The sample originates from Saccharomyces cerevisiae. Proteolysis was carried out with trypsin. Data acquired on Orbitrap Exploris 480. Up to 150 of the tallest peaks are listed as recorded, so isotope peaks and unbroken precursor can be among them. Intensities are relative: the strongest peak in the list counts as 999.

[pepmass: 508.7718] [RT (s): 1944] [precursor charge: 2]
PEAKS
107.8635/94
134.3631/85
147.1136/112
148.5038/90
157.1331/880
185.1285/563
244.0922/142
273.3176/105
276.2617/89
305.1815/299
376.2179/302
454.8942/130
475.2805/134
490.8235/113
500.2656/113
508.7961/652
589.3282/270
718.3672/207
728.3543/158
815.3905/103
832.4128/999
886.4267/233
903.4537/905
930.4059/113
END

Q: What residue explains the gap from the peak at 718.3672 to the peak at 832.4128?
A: Peak-to-peak difference 114.0456; matches asparagine (N), residue mass 114.0429.

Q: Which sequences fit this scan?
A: IANENVASAK (0.99)

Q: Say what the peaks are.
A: {"147.1136": "y(1)", "305.1815": "y(3)", "376.2179": "y(4)", "475.2805": "y(5)", "589.3282": "y(6)", "718.3672": "y(7)", "832.4128": "y(8)", "903.4537": "y(9)", "185.1285": "b(2)", "815.3905": "y(8)-NH3", "886.4267": "y(9)-NH3", "157.1331": "a(2)", "500.2656": "parent-NH3++", "244.0922": "internal NE"}

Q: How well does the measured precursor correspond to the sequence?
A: The error is -0.8 ppm relative to the theoretical m/z of 508.7722.